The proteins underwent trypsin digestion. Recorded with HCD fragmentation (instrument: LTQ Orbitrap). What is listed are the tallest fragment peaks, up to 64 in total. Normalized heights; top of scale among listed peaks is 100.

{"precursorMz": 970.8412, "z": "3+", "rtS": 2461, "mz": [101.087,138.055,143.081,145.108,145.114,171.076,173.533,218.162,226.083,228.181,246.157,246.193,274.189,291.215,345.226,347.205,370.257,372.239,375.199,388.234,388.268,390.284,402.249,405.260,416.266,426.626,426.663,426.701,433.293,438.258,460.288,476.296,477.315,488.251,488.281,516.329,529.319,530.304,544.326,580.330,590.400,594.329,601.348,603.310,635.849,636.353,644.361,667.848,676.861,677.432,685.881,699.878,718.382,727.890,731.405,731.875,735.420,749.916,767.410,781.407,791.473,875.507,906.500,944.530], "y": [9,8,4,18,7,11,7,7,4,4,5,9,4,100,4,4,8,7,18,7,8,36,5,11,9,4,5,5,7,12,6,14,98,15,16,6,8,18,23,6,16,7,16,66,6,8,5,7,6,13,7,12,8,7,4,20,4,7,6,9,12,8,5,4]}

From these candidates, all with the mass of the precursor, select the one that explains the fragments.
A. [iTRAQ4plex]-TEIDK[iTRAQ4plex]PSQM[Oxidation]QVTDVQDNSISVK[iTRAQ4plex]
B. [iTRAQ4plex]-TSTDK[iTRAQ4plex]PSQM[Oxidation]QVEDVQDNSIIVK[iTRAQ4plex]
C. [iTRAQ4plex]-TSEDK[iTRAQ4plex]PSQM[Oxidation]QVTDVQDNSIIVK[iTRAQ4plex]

Candidate A: [iTRAQ4plex]-TEIDK[iTRAQ4plex]PSQM[Oxidation]QVTDVQDNSISVK[iTRAQ4plex]. Matched b and y ions per candidate: 18 for A, 3 for B and 3 for C.

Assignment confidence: 99%
Explained peaks: intact tag 145.11; a1 218.16; b1 246.16; y1-17 274.19; y1 291.22; a2 347.21; internal K[iTRAQ4plex]P 370.26; b2 375.20; internal DK[iTRAQ4plex] 388.23; y2 390.28; b5^2+ 438.26; a3 460.29; y3 477.32; b3 488.28; b7^2+ 530.30; y4 590.40; b8^2+ 594.33; b4 603.31; b9^2+ 667.85; y5 677.43; b10^2+ 731.88; b11^2+ 781.41; y6 791.47; b5 875.51; y7 906.50